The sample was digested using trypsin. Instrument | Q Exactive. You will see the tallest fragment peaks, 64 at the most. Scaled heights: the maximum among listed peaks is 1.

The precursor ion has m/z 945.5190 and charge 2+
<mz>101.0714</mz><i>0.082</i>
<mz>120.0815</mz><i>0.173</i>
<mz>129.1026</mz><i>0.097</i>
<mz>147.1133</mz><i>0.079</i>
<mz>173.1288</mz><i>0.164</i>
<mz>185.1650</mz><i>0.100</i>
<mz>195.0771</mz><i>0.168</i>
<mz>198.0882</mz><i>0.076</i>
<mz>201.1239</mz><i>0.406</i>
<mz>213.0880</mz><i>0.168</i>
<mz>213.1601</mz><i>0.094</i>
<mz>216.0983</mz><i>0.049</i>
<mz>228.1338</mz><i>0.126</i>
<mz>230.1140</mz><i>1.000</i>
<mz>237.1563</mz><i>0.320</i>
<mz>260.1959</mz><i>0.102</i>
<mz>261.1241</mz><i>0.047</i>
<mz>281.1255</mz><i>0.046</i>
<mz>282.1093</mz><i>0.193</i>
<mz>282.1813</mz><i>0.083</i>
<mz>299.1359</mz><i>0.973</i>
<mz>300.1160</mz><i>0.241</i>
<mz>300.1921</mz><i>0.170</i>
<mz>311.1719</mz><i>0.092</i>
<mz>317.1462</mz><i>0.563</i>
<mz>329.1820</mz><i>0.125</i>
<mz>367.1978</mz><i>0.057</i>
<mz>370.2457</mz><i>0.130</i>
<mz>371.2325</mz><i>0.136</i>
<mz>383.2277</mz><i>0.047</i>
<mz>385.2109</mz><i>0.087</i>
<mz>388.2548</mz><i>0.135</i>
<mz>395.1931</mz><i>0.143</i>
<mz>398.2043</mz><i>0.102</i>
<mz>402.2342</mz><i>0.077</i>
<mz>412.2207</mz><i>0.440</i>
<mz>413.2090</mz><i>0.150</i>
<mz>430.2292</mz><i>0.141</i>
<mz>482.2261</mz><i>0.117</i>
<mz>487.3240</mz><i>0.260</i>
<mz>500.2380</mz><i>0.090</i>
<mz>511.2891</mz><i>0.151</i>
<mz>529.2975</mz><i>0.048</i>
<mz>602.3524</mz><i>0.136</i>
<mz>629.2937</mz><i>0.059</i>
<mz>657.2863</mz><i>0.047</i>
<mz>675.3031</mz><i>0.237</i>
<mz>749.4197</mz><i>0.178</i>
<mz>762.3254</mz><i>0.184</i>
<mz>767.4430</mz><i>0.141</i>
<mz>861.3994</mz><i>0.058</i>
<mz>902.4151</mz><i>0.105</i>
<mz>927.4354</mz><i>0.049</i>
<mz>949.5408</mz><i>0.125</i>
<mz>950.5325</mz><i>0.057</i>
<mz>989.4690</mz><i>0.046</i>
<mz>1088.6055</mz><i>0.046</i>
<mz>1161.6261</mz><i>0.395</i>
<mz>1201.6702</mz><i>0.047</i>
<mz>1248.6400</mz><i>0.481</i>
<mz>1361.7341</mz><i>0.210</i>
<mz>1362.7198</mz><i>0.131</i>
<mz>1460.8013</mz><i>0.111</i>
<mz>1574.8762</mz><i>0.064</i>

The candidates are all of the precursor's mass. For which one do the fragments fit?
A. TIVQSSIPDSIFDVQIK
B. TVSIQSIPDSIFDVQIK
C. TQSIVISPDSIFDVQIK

C
Matched b and y ions per candidate: 10 for A, 11 for B and 15 for C.

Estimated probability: 99%
Annotation:
- 230.1140: b2
- 299.1359: b3-H2O
- 317.1462: b3
- 1248.6400: y11
- 412.2207: b4-H2O
- 201.1239: int. SI
- 1161.6261: y10
- 487.3240: y4
- 300.1160: b3-NH3
- 675.3031: int. PDSIFD
- 1361.7341: y12
- 749.4197: y6
- 120.0815: immonium F
- 300.1921: int. SIV
- 213.0880: b2-NH3
- 173.1288: int. SI-CO
- 511.2891: b5-H2O
- 413.2090: b4-NH3
- 430.2292: b4
- 602.3524: y5
- 371.2325: y3-NH3
- 388.2548: y3
- 370.2457: y3-H2O
- 228.1338: int. VQ
- 329.1820: int. QSI
- 949.5408: y8
- 1460.8013: y13
- 260.1959: y2
- 185.1650: int. IV-CO
- 129.1026: y1-H2O
- 213.1601: int. IV
- 311.1719: int. QSI-H2O
- 282.1813: int. SIV-H2O
- 101.0714: immonium Q
- 147.1133: y1
- 402.2342: a4
- 198.0882: int. QS-H2O
- 216.0983: int. QS
- 529.2975: b5